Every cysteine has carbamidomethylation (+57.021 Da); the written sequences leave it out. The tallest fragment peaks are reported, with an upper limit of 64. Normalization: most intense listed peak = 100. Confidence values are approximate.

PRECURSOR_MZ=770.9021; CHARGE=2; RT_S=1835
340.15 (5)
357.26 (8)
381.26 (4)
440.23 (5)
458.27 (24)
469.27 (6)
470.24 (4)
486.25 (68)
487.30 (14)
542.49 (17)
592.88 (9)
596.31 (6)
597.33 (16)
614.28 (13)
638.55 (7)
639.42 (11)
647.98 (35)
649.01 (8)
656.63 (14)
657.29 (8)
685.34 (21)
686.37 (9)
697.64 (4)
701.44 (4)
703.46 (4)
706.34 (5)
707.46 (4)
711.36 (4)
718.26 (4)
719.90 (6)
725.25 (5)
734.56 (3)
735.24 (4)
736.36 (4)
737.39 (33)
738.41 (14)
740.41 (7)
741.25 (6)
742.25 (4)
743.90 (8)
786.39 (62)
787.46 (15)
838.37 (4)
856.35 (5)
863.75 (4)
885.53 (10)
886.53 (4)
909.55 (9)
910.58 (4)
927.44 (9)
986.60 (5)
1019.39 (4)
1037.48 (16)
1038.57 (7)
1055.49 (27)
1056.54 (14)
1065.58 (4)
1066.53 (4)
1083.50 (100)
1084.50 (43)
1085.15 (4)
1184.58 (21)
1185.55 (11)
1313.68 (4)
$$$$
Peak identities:
1083.50: y10
486.25: y4
786.39: y7
1084.50: y10 isotope
647.98: y12-H2O++
737.39: b7-H2O
1055.49: b10
458.27: b4
1184.58: y11
685.34: y6
542.49: y10++
1037.48: b10-H2O
597.33: y5-NH3
787.46: y7 isotope
487.30: y4 isotope
1056.54: b10 isotope
738.41: b7-H2O isotope
614.28: y5
639.42: b6-NH3
1185.55: y11 isotope
885.53: y8
592.88: y11++
927.44: b9
909.55: b9-H2O
686.37: y6 isotope
657.29: y12++
357.26: b3
469.27: y4-NH3
596.31: y5-H2O
856.35: b8
986.60: y9
440.23: b4-H2O
340.15: b3-NH3
1066.53: y10-NH3
886.53: y8 isotope
1065.58: y10-H2O
838.37: b8-H2O
What it could be:
  VEQTPTVTAQPNQK (99%)
Molecular formula: C65H109N19O24
Error: +0.2 ppm
Matched intensity: 83%
Cleavages seen: 9 of 13
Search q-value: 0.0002
Protein: Thymidylate kinase-like domain-containing protein (TCDM_14430, V5D316)
Position in protein: 38-51
Observed mass: 1539.790 Da

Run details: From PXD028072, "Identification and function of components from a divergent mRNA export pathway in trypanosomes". Origin (species): Trypanosoma cruzi Dm28c. The proteins were cleaved with trypsin. Which instrument? LTQ Orbitrap XL ETD. Expect fragment mass errors of up to 0.5 m/z.